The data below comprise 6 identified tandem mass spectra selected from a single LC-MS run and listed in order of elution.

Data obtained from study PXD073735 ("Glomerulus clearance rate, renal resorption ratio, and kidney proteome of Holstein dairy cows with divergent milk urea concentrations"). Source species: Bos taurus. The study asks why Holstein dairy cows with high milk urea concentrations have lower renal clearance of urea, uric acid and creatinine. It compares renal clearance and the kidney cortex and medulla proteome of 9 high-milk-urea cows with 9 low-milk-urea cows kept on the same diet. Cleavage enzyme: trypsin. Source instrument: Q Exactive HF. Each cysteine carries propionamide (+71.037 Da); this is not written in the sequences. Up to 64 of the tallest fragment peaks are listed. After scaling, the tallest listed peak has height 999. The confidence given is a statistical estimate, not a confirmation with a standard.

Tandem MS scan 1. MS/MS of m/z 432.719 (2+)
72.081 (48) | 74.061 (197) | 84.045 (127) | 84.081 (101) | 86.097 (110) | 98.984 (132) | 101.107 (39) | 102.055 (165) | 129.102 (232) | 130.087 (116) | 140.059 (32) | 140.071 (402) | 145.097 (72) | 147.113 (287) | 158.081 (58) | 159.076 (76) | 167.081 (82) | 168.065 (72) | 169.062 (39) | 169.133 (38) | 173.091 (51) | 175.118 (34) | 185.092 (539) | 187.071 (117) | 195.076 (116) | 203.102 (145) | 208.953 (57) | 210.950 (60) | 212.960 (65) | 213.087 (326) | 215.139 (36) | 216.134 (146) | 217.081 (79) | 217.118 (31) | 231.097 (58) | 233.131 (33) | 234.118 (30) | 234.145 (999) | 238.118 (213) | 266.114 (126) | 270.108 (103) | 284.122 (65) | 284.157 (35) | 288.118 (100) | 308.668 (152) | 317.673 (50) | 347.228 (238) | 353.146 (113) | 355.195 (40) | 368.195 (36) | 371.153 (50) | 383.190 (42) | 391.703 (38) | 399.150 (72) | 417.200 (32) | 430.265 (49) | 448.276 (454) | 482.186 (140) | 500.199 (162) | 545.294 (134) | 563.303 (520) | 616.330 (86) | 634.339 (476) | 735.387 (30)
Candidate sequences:
- ETADTISK: 0.99
Assigned peaks: 234.15 y2; 563.30 y5; 634.34 y6; 448.28 y4; 213.09 b2-H2O; 147.11 y1; 347.23 y3; 129.10 y1-H2O; 74.06 Imm-T; 102.06 a1; 500.20 b5-H2O; 308.67 y6-H2O²⁺; 216.13 y2-H2O; 203.10 a2; 545.29 y5-H2O; 84.05 Imm-E-H2O; 187.07 internal AD; 130.09 y1-NH3; 86.10 Imm-L/I; 270.11 internal TAD-H2O; 84.08 Imm-K-NH3; 288.12 internal TAD; 616.33 y6-H2O; 217.08 internal DT; 159.08 internal AD-CO; 145.10 internal TA-CO; 399.15 b4-H2O; 284.12 b3-H2O; 231.10 b2; 173.09 internal TA; 317.67 y6²⁺; 430.27 y4-H2O; 101.11 Imm-K; 215.14 internal TI; 368.20 y7²⁺; 417.20 internal DTIS; 217.12 y2-NH3; 735.39 y7

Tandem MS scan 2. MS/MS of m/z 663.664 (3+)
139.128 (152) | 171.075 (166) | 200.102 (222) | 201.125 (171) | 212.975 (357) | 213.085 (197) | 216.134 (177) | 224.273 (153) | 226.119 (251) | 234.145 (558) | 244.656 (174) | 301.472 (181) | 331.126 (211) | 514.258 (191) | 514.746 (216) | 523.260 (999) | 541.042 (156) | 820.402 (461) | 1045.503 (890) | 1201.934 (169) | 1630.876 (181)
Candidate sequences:
- AQGGTVLSTEPQSEEQLSK: 0.90
Assigned peaks: 523.26 y9²⁺; 1045.50 y9; 234.15 y2; 820.40 y7; 226.12 internal PQ; 200.10 b2; 514.75 y9-NH3²⁺; 514.26 b6; 216.13 y2-H2O; 201.13 internal TV

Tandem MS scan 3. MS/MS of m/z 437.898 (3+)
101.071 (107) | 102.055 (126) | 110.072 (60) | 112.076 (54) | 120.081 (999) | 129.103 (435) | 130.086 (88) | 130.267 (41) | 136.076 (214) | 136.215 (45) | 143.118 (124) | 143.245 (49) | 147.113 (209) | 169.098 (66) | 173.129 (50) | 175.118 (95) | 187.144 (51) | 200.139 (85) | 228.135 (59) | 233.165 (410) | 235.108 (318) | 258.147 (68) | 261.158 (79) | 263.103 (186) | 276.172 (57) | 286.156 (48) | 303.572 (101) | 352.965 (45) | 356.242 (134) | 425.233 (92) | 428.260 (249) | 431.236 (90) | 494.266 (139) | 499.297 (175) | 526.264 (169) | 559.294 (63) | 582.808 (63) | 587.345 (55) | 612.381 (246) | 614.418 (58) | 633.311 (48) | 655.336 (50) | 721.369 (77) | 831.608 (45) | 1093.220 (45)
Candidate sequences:
- FLSDKWM[+15.9949]LQK: 0.98
Assigned peaks: 120.08 Imm-F; 129.10 y1-H2O; 233.17 a2; 147.11 y1; 526.26 y8²⁺; 494.27 y8-CH4SO²⁺; 101.07 Imm-Q; 425.23 y6²⁺; 130.09 y1-NH3; 261.16 b2; 721.37 y5; 258.15 y2-NH3; 582.81 y9²⁺

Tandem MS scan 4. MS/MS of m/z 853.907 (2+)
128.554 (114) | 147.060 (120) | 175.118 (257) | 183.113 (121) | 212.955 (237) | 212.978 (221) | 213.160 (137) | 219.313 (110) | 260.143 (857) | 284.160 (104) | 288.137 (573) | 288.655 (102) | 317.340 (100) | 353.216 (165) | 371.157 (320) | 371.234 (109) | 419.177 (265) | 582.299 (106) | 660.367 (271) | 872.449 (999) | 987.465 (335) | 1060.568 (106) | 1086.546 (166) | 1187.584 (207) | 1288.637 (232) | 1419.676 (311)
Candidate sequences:
- CIMTTVDPDTGVIDR: 0.99
Assigned peaks: 872.45 y8; 260.14 a2; 288.14 b2; 987.47 y9; 371.16 internal PDTG; 1419.68 y13; 660.37 y6; 419.18 b3; 175.12 y1; 1288.64 y12; 1187.58 y11; 1086.55 y10; 213.16 internal VI; 147.06 a1

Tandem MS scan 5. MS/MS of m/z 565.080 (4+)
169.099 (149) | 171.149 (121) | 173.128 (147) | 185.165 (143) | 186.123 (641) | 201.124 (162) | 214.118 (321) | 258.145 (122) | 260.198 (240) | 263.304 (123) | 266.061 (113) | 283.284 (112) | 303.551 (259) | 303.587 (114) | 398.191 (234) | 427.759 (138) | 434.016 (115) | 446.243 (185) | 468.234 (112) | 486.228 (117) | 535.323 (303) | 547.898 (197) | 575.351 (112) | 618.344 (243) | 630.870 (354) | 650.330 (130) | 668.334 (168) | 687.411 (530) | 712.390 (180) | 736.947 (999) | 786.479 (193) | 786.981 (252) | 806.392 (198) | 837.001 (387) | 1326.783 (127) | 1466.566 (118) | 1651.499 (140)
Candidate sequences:
- NVGSAGVTVVIIRDDLLGFALK: 0.90
Assigned peaks: 736.95 y13²⁺; 186.12 a2; 687.41 y12²⁺; 837.00 y15²⁺; 630.87 y11²⁺; 214.12 b2; 535.32 y5; 786.98 y14²⁺ isotope; 260.20 y2; 786.48 y14²⁺; 668.33 b8-H2O; 201.12 internal VT; 173.13 internal VT-CO; 258.15 internal GVT; 486.23 b6

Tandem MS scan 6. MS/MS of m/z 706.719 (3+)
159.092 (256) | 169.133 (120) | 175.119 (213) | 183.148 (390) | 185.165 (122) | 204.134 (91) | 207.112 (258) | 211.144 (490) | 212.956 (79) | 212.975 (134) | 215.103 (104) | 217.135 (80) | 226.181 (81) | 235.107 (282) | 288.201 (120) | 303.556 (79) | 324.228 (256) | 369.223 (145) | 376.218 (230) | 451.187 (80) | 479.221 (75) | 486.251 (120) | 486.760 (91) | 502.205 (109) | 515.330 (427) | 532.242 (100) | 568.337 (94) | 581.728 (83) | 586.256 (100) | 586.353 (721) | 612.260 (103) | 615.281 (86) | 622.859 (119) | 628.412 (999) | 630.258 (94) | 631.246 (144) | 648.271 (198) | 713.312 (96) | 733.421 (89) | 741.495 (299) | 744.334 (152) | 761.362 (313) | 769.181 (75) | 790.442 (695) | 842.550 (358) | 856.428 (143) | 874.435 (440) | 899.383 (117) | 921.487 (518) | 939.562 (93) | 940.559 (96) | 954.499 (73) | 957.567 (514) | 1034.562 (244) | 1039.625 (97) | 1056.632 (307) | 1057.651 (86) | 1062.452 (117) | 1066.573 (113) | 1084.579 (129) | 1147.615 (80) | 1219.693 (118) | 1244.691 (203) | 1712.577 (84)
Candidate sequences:
- QEFGWILPLLMGFPLTAGK: 0.99
Assigned peaks: 586.35 y6; 790.44 y8; 921.49 y9; 874.44 b7; 761.36 b6; 159.09 Imm-W; 324.23 internal ILP; 1034.56 y10; 376.22 y4; 1244.69 y12; 648.27 b5; 744.33 b6-NH3; 631.25 b5-NH3; 856.43 b7-H2O; 1084.58 b9; 622.86 y12²⁺; 1066.57 b9-H2O; 568.34 y6-H2O; 630.26 b5-H2O; 204.13 y2; 733.42 y7
Probably co-isolated: YAVDYTWYVDTILNLIR (3+), giving 175.12 y1; 235.11 b2; 288.20 y2; 515.33 y4; 612.26 b5; 628.41 y5; 713.31 b6; 741.50 y6; 899.38 b7; 957.57 y8; 1056.63 y9; 1062.45 b8; 1219.69 y10